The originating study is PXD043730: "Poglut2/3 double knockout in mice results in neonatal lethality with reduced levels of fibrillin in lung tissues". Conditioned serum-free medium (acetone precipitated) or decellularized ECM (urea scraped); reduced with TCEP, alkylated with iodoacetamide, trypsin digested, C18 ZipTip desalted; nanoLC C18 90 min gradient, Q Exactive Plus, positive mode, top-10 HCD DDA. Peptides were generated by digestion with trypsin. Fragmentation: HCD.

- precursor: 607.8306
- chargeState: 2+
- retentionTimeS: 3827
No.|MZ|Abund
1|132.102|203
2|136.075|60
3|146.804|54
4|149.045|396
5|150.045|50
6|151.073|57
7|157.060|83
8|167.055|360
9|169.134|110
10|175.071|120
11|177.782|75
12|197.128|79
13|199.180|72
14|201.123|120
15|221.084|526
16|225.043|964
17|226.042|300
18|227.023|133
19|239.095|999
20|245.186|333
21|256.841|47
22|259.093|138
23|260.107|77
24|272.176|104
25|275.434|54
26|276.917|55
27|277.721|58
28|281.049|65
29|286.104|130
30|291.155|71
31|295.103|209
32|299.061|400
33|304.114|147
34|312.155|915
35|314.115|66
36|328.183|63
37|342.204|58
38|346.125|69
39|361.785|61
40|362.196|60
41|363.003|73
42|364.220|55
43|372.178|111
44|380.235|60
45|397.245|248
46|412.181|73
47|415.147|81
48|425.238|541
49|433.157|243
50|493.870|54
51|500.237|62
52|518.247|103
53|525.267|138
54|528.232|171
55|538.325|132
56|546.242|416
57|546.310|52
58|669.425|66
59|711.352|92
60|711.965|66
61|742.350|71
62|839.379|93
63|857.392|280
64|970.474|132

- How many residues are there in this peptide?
  Peptide length = 11 residues.

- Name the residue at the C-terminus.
  Leucine or isoleucine, i.e. L/I.

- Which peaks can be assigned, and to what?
  132.10 is y1, 245.19 is y2, 669.43 is y6, 175.07 is b2, 304.11 is b3, 433.16 is b4, 546.24 is b5, 742.35 is b7, 857.39 is b8, 970.47 is b9, 157.06 is b2-H2O, 286.10 is b3-H2O, 415.15 is b4-H2O, 528.23 is b5-H2O, 839.38 is b8-H2O, 518.25 is a5, 312.16 is int PVD, 342.20 is int DII, 346.13 is int SEE, 372.18 is int EEL, 425.24 is int LPVD, 538.33 is int PVDII

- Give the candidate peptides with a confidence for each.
  SSEELPVDIIL (prob. 99%)

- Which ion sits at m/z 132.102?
  m/z 132.102 is assigned as y1, that is, the last residue (L), charge 1+.